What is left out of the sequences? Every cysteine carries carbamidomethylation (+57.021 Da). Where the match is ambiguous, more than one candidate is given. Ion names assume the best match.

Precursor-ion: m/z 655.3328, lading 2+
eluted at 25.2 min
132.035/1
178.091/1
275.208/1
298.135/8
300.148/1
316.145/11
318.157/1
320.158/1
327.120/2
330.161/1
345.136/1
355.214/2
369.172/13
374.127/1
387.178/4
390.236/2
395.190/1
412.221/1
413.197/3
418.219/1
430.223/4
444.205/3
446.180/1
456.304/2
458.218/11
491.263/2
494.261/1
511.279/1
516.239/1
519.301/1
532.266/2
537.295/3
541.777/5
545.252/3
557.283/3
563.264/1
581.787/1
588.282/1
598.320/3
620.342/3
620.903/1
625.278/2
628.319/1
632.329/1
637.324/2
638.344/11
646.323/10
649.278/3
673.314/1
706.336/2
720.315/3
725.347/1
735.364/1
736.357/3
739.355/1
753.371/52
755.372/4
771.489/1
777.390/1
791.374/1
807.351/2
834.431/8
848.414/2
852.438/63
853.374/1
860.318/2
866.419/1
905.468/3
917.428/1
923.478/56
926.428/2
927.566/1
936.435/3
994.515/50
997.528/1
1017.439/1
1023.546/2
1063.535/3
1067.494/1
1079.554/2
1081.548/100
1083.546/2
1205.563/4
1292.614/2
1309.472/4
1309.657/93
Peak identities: 275.21 (y2+), 390.24 (y3+), 537.30 (y4+), 638.34 (y5+), 753.37 (y6+), 852.44 (y7+), 923.48 (y8+), 994.52 (y9+), 1081.55 (y10+), 316.15 (b3+), 387.18 (b4+), 458.22 (b5+), 557.28 (b6+), 519.30 (y4-H2O+), 620.34 (y5-H2O+), 735.36 (y6-H2O+), 736.36 (y6-NH3+), 834.43 (y7-H2O+), 418.22 (y7-NH3++), 905.47 (y8-H2O+), 1063.54 (y10-H2O+), 532.27 (y10-H2O++), 298.14 (b3-H2O+), 369.17 (b4-H2O+), 755.37 (b8-H2O+), 1017.44 (b10-H2O+), 430.22 (a5+), 646.32 (precursor-H2O++), 1309.66 (precursor+)
Likeliest peptide: DLSAAVDTFDKK (prob. 0.99)
Modified residues: none
Chemical formula: C57H92N14O21
Theoretical neutral mass: 1308.6561 Da
Precursor mass error: -3.9 ppm
Bond coverage: 9 of 11
Protein match: Calcofluor white hypersensitive protein (PDIGIT_LOCUS6567, A0A9W4UCR2)

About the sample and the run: Source species: Periconia digitata. Recorded for this sample: strain: Y3 (CNCM I-4278); material: mycelium. Protease used: trypsin. Mass spectrometer: timsTOF Pro.